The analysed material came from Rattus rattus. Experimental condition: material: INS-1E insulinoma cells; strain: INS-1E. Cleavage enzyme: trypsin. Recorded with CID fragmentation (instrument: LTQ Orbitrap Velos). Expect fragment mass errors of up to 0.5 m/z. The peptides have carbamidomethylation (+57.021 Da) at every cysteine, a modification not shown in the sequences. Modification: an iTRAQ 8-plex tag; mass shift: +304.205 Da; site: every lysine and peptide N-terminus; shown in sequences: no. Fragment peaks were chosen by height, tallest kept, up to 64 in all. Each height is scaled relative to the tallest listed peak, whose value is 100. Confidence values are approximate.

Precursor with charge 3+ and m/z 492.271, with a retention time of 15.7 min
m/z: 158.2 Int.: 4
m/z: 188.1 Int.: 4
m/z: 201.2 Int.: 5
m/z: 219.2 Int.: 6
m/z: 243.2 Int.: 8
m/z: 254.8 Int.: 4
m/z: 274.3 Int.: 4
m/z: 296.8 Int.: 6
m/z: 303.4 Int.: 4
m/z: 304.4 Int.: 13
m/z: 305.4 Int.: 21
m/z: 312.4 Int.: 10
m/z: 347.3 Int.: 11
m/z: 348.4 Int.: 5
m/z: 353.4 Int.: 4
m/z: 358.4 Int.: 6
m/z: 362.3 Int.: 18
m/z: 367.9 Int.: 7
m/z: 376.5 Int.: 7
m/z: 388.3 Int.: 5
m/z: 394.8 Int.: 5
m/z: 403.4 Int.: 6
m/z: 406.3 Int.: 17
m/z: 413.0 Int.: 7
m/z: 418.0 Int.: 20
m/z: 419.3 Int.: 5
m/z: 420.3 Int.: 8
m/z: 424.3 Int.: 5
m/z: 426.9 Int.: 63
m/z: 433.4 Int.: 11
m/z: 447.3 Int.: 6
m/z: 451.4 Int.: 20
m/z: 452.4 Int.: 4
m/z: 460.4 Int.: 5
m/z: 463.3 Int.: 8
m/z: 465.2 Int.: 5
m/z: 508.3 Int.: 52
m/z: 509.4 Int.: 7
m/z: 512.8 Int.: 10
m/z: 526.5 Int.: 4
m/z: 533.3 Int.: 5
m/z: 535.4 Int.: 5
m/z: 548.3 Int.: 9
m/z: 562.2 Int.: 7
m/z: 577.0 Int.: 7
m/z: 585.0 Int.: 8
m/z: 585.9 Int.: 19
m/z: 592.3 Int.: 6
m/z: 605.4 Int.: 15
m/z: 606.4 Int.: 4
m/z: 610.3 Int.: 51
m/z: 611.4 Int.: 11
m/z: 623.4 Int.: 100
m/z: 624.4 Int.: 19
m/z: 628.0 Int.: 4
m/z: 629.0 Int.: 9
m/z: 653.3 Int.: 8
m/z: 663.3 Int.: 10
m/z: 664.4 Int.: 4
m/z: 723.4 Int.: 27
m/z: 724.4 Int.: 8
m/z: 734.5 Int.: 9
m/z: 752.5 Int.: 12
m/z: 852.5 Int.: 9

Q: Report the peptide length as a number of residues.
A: Length: 8 residues.

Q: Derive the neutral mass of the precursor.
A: 1473.791 Da = 3 × (m/z − 1.00728).

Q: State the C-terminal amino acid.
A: K, lysine.

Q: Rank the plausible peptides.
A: TGM[+15.9949]LEDGK (very high)

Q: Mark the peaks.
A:
312.4 → y3^2
362.3 → b4^2
406.3 → b1
418.0 → b5-18^2
426.9 → b5^2
433.4 → y5^2
451.4 → y1
452.4 → y1 isotope
463.3 → b2
508.3 → y2
509.4 → y2 isotope
512.8 → b7^2
535.4 → y7^2
592.3 → b3-18
605.4 → y3-18
610.3 → b3
611.4 → b3 isotope
623.4 → y3
624.4 → y3 isotope
723.4 → b4
724.4 → b4 isotope
734.5 → y4-18
752.5 → y4
852.5 → b5